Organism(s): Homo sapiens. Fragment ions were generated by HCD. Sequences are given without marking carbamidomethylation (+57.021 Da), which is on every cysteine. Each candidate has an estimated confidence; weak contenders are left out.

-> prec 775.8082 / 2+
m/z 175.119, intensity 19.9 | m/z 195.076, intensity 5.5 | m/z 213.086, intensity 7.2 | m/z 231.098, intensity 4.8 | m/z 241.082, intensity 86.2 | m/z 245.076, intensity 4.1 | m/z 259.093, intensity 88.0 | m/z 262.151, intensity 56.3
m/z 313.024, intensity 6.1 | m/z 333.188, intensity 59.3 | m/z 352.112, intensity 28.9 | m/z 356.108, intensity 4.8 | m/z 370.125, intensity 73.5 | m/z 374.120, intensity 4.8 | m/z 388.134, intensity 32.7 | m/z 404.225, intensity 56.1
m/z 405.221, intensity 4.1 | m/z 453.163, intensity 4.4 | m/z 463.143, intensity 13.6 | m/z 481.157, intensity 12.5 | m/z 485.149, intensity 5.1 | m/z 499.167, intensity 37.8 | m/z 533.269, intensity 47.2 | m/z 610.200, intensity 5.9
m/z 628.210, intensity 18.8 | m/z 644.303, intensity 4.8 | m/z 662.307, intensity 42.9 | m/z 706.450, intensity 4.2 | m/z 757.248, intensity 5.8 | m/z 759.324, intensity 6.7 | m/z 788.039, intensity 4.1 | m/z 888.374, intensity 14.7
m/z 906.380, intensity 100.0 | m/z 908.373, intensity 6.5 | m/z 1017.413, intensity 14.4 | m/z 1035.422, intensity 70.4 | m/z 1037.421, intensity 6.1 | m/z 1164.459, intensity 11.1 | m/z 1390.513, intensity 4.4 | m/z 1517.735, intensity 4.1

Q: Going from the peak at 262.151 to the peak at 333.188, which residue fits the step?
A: Gap of 71.037 observed, consistent with residue mass 71.037 for alanine (A).

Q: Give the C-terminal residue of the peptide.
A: Arginine (R).

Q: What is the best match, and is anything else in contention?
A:
  QEEEEEDEEAASR 99%

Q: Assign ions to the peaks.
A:
y1+ 175.119
int EE-CO 231.098
b2-NH3+ 241.082
int ED 245.076
int EE 259.093
y2+ 262.151
y3+ 333.188
int EED-H2O 356.108
b3-NH3+ 370.125
int EED 374.120
int EEE 388.134
y4+ 404.225
b4-NH3+ 499.167
y5+ 533.269
b5-NH3+ 628.210
y6-H2O+ 644.303
y6+ 662.307
b6-NH3+ 757.248
y7-H2O+ 759.324
y8-H2O+ 888.374
y8+ 906.380
y9-H2O+ 1017.413
y9+ 1035.422
y10+ 1164.459

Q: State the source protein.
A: Transmembrane protein 51 (TMEM51, Q9NW97), residues 116 to 128.

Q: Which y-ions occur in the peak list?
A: y1, y2, y3, y4, y5, y6, y8, y9 and y10.

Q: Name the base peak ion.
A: m/z 906.380, ion y8+, the last 8 residues (EDEEAASR), charge 1+.

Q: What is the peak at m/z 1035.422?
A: Identity of m/z 1035.422: y9+ - the last 9 residues (EEDEEAASR), charge 1+.